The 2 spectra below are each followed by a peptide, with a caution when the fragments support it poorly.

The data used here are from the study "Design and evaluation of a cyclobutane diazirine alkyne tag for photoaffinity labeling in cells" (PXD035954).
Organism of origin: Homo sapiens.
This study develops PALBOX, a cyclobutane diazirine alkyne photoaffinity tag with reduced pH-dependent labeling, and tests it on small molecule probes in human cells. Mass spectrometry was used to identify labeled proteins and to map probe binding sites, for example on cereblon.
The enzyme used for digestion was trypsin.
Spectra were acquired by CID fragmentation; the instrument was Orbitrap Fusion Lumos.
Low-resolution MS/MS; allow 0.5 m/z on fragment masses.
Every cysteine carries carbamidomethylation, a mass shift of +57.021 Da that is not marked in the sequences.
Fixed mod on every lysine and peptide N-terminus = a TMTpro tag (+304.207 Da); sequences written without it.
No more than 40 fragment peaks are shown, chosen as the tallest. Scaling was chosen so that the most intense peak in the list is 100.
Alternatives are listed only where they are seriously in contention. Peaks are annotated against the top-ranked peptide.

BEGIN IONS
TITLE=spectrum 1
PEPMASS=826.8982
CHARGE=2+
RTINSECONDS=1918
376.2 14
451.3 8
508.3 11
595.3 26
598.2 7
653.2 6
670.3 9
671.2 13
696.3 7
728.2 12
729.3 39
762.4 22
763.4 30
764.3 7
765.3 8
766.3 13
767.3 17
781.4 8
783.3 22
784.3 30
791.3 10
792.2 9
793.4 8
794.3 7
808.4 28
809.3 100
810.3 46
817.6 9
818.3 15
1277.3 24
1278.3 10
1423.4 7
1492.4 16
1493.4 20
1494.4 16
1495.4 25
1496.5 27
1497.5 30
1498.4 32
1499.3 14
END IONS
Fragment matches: 671.2 (y9), 728.2 (y10 +G), 1277.3 (y17), 376.2 (b1 +A), 653.2 (y9-H2O), 817.6 (precursor-H2O++), 1278.3 (y17 M+1)
Putative peptide: AGSSGSSSGGGGGGPGGR
Probability: 60%

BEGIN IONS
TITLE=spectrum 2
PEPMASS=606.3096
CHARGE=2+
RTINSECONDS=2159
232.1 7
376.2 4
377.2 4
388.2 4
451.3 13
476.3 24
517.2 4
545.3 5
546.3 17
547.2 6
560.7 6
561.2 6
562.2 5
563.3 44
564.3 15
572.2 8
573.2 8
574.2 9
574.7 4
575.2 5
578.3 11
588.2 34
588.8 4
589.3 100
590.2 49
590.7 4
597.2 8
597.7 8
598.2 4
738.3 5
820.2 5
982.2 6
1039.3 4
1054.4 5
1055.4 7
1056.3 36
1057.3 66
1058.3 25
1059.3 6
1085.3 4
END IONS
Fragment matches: 232.1 (y2 +GR), 820.2 (y7), 578.3 (b3 +SSV), 738.3 (b4 +C), 451.3 (a2), 597.2 (precursor-H2O++)
Putative peptide: SSVCQNGR
Probability: 90%
Formula: C41[13C]7H83N15[15N]2O17S | Calculated monoisotopic mass: 1210.6049 Da | Matched intensity: 8% | Source protein: Sortilin (SORT1, Q99523) | Residues whose order the peaks leave open: S2-V3, Q5-N6, G7-R8